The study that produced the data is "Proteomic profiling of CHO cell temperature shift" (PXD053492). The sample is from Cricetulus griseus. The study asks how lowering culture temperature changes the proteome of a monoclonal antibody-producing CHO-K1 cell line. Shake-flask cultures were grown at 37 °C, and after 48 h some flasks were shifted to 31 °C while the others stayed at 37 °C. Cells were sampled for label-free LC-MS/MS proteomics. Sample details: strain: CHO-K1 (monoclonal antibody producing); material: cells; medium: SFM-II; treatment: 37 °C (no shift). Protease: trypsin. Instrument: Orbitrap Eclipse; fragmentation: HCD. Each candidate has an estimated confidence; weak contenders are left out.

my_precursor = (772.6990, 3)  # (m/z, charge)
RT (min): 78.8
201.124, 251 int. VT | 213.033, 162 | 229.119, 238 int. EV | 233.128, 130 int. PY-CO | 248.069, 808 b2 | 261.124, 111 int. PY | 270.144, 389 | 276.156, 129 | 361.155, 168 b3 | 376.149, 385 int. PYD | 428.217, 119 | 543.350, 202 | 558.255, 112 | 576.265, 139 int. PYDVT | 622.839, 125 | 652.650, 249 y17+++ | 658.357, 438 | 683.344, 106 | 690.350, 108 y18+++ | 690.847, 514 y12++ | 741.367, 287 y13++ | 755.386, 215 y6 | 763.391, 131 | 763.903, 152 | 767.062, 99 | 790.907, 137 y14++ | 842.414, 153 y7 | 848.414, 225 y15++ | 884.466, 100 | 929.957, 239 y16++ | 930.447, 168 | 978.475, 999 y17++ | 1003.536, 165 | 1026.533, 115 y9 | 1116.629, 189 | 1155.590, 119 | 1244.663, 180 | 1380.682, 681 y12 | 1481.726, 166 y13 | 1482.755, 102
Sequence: SC[Carbamidomethyl]LPYDVTPEQALSHSEVQR, 0.99
Molecular formula: C98H154N28O35S; Calculated monoisotopic mass: 2315.0852 Da; Precursor error: -4.3 ppm; Matched intensity: 66%; Cleavages seen: 10 of 19; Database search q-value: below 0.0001; Taxon: Cricetulus griseus